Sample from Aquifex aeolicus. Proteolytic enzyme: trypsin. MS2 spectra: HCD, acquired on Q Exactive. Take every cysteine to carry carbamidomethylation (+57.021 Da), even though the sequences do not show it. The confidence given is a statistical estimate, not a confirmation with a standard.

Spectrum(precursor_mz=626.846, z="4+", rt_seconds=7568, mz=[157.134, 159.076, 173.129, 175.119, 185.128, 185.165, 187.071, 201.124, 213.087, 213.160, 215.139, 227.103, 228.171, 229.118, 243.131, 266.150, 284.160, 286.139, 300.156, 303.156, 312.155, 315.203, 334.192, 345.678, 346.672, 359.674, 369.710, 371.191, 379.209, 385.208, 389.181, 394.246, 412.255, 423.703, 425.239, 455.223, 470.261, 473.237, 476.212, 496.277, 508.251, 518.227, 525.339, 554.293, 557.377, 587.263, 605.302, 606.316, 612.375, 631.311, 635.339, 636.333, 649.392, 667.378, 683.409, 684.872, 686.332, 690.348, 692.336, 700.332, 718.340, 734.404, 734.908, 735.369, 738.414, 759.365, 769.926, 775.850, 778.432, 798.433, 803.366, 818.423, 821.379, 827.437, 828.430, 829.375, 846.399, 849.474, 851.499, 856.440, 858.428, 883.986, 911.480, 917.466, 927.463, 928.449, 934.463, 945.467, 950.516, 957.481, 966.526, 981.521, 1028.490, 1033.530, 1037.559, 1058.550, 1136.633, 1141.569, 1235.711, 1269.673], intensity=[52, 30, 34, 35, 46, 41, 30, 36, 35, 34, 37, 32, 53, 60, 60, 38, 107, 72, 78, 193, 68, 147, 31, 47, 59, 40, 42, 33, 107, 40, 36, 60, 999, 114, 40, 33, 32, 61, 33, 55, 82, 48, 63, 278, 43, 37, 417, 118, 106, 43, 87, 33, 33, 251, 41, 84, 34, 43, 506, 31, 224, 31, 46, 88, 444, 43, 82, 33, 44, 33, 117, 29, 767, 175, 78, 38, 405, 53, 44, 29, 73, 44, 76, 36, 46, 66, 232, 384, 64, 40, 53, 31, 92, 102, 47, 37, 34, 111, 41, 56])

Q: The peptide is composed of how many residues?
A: Number of residues: 25.

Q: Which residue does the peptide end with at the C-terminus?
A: It is lysine (K).

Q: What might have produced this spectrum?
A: GGKPDVLALDAVVKIDDDASIPPAK [very high]

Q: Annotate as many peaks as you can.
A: 412.255 = y4, 738.414 = b8, 554.293 = b6, 667.378 = b7, 827.437 = y16 2+, 315.203 = y3, 1141.569 = y11, 612.375 = y6, 1028.490 = y10, 635.339 = y12 2+, 684.872 = y13 2+, 769.926 = y15 2+, 300.156 = int. ALD, 911.480 = b18 2+, 286.139 = int. DAV, 312.155 = int. PDV, 525.339 = y5, 394.246 = y4-H2O, 1269.673 = y12, 496.277 = int. PDVLA, 966.526 = b10, 1037.559 = b11, 734.908 = y14 2+ isotope, 883.986 = y17 2+, 851.499 = b9, 369.710 = b8 2+, 683.409 = y7, 425.239 = int. PDVL, 385.208 = int. DAVV, 266.150 = int. PPA, 201.124 = y2-NH3, 1136.633 = b12, 798.433 = y8, 371.191 = int. ALDA, 455.223 = b5, 734.404 = y14 2+, 981.521 = b20-H2O 2+, 334.192 = b7 2+

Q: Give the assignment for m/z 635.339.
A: m/z 635.339 is due to y12 2+, that is, the last 12 residues (KIDDDASIPPAK), charge 2+.

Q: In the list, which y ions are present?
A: y3, y4, y5, y6, y7, y8, y10, y11, y12, y13, y14, y15, y16 and y17.